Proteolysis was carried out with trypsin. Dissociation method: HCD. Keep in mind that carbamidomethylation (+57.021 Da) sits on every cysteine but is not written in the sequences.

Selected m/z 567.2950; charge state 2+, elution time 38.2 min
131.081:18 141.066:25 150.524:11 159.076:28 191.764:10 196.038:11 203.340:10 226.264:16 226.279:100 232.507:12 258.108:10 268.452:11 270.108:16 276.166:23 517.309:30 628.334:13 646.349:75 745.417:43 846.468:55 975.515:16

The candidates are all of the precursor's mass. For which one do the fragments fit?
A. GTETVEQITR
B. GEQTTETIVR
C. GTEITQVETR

A (GTETVEQITR). How many b and y ions does each candidate match? 7 for A, 0 for B and 4 for C.

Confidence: 0.99
Fragment matches:
131.081 a2
141.066 b2-H2O
159.076 b2
258.108 internal EQ
270.108 b3-H2O
276.166 y2
517.309 y4
628.334 y5-H2O
646.349 y5
745.417 y6
846.468 y7
975.515 y8